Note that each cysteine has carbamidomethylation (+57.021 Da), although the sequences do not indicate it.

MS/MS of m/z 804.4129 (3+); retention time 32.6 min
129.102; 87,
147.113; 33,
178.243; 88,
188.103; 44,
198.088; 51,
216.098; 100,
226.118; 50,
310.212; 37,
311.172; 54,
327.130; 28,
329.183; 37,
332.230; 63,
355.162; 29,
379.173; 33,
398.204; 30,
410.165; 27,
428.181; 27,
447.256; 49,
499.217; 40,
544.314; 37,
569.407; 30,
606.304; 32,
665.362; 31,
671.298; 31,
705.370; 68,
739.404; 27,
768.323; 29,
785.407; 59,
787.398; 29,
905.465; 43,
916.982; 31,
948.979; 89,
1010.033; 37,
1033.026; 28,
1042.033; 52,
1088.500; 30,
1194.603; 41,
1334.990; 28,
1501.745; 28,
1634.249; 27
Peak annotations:
mz,ion
147.113,y(1) +K
332.230,y(3) +GK
447.256,y(4) +N(+0.98)
665.362,y(6) +FA
1194.603,y(11)
905.465,y(17)++
948.979,y(18)++ +S
1042.033,y(20)++ +SV
216.098,b(2) +NT
329.183,b(3) +L
129.102,y(1)-H2O
916.982,y(18)-CH4SO++
1010.033,y(20)-CH4SO++
1033.026,y(20)-H2O++
198.088,b(2)-H2O
311.172,b(3)-H2O
398.204,b(4)-H2O
188.103,a(2)
Call: NTLSVSGGLLM(+15.99)QTNGKEFAN(+0.98)GKK
How sure: 0.90
Other contenders: none
Modified residues: oxidation on M11 and deamidation on N20 | Explained intensity: 52% | Bond coverage: 9 of 22 | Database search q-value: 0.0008 | Precursor neutral mass: 2410.217 Da | Order not fixed by the main ion series: N1-T2, S4-V5, G7-Q12, T13-E17, F18-A19, G21-K22

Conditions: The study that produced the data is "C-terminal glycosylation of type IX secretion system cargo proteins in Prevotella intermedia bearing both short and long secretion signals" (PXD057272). Sample organism: Prevotella intermedia ATCC 25611 = DSM 20706. Digestion was done with trypsin. Mass spectrometer used: Orbitrap Fusion Lumos.